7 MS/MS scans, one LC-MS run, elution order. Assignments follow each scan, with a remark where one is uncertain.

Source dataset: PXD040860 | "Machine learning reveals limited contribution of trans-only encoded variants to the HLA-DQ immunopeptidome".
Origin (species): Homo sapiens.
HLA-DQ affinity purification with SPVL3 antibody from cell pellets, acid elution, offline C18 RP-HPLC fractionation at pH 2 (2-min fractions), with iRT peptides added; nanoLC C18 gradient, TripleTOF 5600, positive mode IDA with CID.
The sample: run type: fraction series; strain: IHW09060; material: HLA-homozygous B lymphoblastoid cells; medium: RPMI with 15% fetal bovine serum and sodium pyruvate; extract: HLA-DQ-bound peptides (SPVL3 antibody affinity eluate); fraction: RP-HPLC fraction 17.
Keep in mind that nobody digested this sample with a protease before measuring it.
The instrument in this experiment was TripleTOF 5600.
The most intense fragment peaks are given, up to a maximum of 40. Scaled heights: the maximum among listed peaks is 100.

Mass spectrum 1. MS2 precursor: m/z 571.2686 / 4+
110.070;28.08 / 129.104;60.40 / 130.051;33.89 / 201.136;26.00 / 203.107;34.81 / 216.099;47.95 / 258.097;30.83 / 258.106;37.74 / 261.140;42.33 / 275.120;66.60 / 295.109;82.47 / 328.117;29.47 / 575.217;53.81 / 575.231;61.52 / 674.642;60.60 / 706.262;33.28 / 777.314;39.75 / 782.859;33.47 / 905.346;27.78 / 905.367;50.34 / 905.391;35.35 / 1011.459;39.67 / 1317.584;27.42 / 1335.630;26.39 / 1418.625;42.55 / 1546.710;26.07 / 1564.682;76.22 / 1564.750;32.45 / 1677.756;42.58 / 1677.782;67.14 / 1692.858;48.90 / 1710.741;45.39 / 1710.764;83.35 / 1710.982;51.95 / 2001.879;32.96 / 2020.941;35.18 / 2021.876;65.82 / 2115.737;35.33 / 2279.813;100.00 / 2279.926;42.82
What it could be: {"HHGDQMAQKSQSTQISQELE": "good"}
Ions assigned:
110.070;28.08 (H immonium) / 129.104;60.40 (unknown) / 130.051;33.89 (y1-H2O+) / 201.136;26.00 (unknown) / 203.107;34.81 (unknown) / 216.099;47.95 (internal SQ) / 258.097;30.83 (unknown) / 258.106;37.74 (internal QE) / 261.140;42.33 (y2+) / 275.120;66.60 (b2+) / 295.109;82.47 (unknown) / 328.117;29.47 (unknown) / 575.217;53.81 (unknown) / 575.231;61.52 (b5+) / 674.642;60.60 (b18+++) / 706.262;33.28 (b6+) / 777.314;39.75 (b7+) / 782.859;33.47 (b14++) / 905.346;27.78 (unknown) / 905.367;50.34 (b8+) / 905.391;35.35 (unknown) / 1011.459;39.67 (b18++) / 1317.584;27.42 (b12-H2O+) / 1335.630;26.39 (b12+) / 1418.625;42.55 (b13-H2O+) / 1546.710;26.07 (b14-H2O+) / 1564.682;76.22 (b14+) / 1564.750;32.45 (unknown) / 1677.756;42.58 (unknown) / 1677.782;67.14 (b15+) / 1692.858;48.90 (unknown) / 1710.741;45.39 (unknown) / 1710.764;83.35 (unknown) / 1710.982;51.95 (unknown) / 2001.879;32.96 (unknown) / 2020.941;35.18 (unknown) / 2021.876;65.82 (b18+) / 2115.737;35.33 (unknown) / 2279.813;100.00 (unknown) / 2279.926;42.82 (unknown)

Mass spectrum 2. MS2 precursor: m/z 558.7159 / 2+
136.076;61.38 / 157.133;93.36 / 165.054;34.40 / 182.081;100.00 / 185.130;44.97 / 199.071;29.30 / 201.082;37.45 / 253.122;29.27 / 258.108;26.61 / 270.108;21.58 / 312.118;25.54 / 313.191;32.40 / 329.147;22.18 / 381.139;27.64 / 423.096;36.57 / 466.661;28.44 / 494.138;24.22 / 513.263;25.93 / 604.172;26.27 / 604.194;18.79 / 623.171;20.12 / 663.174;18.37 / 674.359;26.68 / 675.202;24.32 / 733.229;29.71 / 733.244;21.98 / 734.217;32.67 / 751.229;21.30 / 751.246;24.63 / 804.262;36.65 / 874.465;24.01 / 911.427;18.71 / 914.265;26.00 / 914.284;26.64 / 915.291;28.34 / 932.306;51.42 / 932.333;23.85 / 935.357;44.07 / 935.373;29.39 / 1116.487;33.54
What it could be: not identified

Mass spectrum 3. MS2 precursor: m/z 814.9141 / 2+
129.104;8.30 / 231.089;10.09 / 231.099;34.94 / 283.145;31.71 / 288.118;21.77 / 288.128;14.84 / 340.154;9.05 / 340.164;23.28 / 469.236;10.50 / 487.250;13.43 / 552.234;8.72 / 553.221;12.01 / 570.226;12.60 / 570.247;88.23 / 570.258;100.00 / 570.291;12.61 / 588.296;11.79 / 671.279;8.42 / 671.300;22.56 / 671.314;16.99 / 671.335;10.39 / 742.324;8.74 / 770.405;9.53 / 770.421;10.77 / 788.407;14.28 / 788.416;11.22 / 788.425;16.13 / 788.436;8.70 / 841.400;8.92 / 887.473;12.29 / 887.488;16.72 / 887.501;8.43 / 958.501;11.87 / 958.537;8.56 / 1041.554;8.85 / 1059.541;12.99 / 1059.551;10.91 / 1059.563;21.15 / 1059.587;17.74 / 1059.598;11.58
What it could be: {"DGSKVTTVVATPGQGPD": "firm"}
Ions assigned:
129.104;8.30 (unknown) / 231.089;10.09 (unknown) / 231.099;34.94 (y2+) / 283.145;31.71 (unknown) / 288.118;21.77 (y3+) / 288.128;14.84 (unknown) / 340.154;9.05 (unknown) / 340.164;23.28 (internal PGQG) / 469.236;10.50 (b5-H2O+) / 487.250;13.43 (b5+) / 552.234;8.72 (y6-H2O+) / 553.221;12.01 (y6-NH3+) / 570.226;12.60 (unknown) / 570.247;88.23 (y6+) / 570.258;100.00 (unknown) / 570.291;12.61 (b6-H2O+) / 588.296;11.79 (b6+) / 671.279;8.42 (unknown) / 671.300;22.56 (y7+) / 671.314;16.99 (unknown) / 671.335;10.39 (b14++) / 742.324;8.74 (y8+) / 770.405;9.53 (b8-H2O+) / 770.421;10.77 (unknown) / 788.407;14.28 (unknown) / 788.416;11.22 (b8+) / 788.425;16.13 (unknown) / 788.436;8.70 (unknown) / 841.400;8.92 (y9+) / 887.473;12.29 (unknown) / 887.488;16.72 (b9+) / 887.501;8.43 (unknown) / 958.501;11.87 (unknown) / 958.537;8.56 (b10+) / 1041.554;8.85 (unknown) / 1059.541;12.99 (unknown) / 1059.551;10.91 (unknown) / 1059.563;21.15 (b11+) / 1059.587;17.74 (unknown) / 1059.598;11.58 (unknown)

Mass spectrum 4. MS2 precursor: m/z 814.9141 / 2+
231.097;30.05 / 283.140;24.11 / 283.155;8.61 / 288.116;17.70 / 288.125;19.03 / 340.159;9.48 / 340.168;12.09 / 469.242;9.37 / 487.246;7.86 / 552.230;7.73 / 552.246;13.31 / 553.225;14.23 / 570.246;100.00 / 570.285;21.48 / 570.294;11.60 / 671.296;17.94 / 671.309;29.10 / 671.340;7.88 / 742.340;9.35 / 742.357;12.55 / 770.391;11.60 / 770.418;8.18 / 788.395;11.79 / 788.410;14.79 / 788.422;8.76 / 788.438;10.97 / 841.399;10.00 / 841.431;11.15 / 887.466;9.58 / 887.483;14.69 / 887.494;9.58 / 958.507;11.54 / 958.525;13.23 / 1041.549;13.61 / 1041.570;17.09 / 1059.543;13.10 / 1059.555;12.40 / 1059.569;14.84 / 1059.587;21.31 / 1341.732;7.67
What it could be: {"DGSKVTTVVATPGQGPD": "firm"}
Ions assigned:
231.097;30.05 (y2+) / 283.140;24.11 (internal PGQ) / 283.155;8.61 (unknown) / 288.116;17.70 (y3+) / 288.125;19.03 (unknown) / 340.159;9.48 (internal PGQG) / 340.168;12.09 (unknown) / 469.242;9.37 (b5-H2O+) / 487.246;7.86 (b5+) / 552.230;7.73 (unknown) / 552.246;13.31 (y6-H2O+) / 553.225;14.23 (y6-NH3+) / 570.246;100.00 (y6+) / 570.285;21.48 (b6-H2O+) / 570.294;11.60 (b12-NH3++) / 671.296;17.94 (y7+) / 671.309;29.10 (unknown) / 671.340;7.88 (b14++) / 742.340;9.35 (y8+) / 742.357;12.55 (unknown) / 770.391;11.60 (b8-H2O+) / 770.418;8.18 (unknown) / 788.395;11.79 (unknown) / 788.410;14.79 (b8+) / 788.422;8.76 (unknown) / 788.438;10.97 (unknown) / 841.399;10.00 (y9+) / 841.431;11.15 (unknown) / 887.466;9.58 (unknown) / 887.483;14.69 (b9+) / 887.494;9.58 (unknown) / 958.507;11.54 (unknown) / 958.525;13.23 (b10+) / 1041.549;13.61 (y11+) / 1041.570;17.09 (unknown) / 1059.543;13.10 (unknown) / 1059.555;12.40 (unknown) / 1059.569;14.84 (b11+) / 1059.587;21.31 (unknown) / 1341.732;7.67 (b14+)

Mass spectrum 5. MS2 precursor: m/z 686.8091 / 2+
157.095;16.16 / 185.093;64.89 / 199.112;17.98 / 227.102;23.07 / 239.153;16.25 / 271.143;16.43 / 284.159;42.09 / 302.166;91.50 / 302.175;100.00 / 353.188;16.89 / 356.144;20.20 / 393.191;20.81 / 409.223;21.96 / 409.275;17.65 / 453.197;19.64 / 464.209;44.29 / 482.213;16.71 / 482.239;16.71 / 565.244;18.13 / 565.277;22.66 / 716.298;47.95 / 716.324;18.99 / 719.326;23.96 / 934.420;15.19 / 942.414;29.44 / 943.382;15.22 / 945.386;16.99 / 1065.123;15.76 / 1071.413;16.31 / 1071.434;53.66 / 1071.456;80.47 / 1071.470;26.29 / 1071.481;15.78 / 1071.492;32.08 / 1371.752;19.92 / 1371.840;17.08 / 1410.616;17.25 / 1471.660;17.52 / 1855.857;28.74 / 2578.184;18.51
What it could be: {"EPTTATDPEEPSV": "good"}
Ions assigned:
157.095;16.16 (unknown) / 185.093;64.89 (unknown) / 199.112;17.98 (a2+) / 227.102;23.07 (b2+) / 239.153;16.25 (unknown) / 271.143;16.43 (unknown) / 284.159;42.09 (y3-H2O+) / 302.166;91.50 (unknown) / 302.175;100.00 (y3+) / 353.188;16.89 (unknown) / 356.144;20.20 (internal PEE) / 393.191;20.81 (unknown) / 409.223;21.96 (unknown) / 409.275;17.65 (unknown) / 453.197;19.64 (internal PEEP) / 464.209;44.29 (unknown) / 482.213;16.71 (b5-H2O+) / 482.239;16.71 (unknown) / 565.244;18.13 (unknown) / 565.277;22.66 (unknown) / 716.298;47.95 (b7+) / 716.324;18.99 (unknown) / 719.326;23.96 (unknown) / 934.420;15.19 (unknown) / 942.414;29.44 (b9+) / 943.382;15.22 (unknown) / 945.386;16.99 (unknown) / 1065.123;15.76 (unknown) / 1071.413;16.31 (unknown) / 1071.434;53.66 (unknown) / 1071.456;80.47 (b10+) / 1071.470;26.29 (unknown) / 1071.481;15.78 (unknown) / 1071.492;32.08 (unknown) / 1371.752;19.92 (unknown) / 1371.840;17.08 (unknown) / 1410.616;17.25 (unknown) / 1471.660;17.52 (unknown) / 1855.857;28.74 (unknown) / 2578.184;18.51 (unknown)

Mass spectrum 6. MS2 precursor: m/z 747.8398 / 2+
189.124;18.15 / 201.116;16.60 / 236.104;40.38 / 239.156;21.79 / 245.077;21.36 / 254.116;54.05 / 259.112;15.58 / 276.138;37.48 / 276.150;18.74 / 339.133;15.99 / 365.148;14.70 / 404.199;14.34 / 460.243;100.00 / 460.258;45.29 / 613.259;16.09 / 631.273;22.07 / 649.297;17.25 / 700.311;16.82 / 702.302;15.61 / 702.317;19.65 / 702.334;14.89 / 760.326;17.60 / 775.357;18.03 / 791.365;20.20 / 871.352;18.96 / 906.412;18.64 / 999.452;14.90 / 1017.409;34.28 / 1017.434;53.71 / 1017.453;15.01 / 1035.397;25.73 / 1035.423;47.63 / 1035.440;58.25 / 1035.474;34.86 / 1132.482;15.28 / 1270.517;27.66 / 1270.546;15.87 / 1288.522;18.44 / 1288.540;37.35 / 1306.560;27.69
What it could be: {"FQQSGTAADEPSSLG": "firm"}
Ions assigned:
189.124;18.15 (y2+) / 201.116;16.60 (unknown) / 236.104;40.38 (unknown) / 239.156;21.79 (unknown) / 245.077;21.36 (internal DE) / 254.116;54.05 (unknown) / 259.112;15.58 (b2-NH3+) / 276.138;37.48 (b2+) / 276.150;18.74 (y3+) / 339.133;15.99 (unknown) / 365.148;14.70 (unknown) / 404.199;14.34 (b3+) / 460.243;100.00 (y5+) / 460.258;45.29 (unknown) / 613.259;16.09 (unknown) / 631.273;22.07 (b6-H2O+) / 649.297;17.25 (b6+) / 700.311;16.82 (unknown) / 702.302;15.61 (unknown) / 702.317;19.65 (b7-H2O+) / 702.334;14.89 (unknown) / 760.326;17.60 (unknown) / 775.357;18.03 (y8+) / 791.365;20.20 (b8+) / 871.352;18.96 (unknown) / 906.412;18.64 (b9+) / 999.452;14.90 (unknown) / 1017.409;34.28 (unknown) / 1017.434;53.71 (b10-H2O+) / 1017.453;15.01 (unknown) / 1035.397;25.73 (unknown) / 1035.423;47.63 (unknown) / 1035.440;58.25 (b10+) / 1035.474;34.86 (unknown) / 1132.482;15.28 (b11+) / 1270.517;27.66 (unknown) / 1270.546;15.87 (unknown) / 1288.522;18.44 (unknown) / 1288.540;37.35 (b13-H2O+) / 1306.560;27.69 (b13+)

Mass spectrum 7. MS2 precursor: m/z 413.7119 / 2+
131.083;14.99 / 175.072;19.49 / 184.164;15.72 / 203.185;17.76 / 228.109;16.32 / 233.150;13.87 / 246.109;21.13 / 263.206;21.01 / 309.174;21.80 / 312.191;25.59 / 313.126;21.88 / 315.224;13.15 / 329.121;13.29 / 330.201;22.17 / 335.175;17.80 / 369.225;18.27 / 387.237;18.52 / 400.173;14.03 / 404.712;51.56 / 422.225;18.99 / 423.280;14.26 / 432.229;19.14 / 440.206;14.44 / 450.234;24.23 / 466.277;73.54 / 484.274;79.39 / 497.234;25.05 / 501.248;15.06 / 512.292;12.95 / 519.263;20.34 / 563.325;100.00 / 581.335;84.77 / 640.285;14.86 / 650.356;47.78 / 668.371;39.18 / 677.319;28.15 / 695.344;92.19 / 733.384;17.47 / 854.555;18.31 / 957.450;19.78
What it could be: unidentified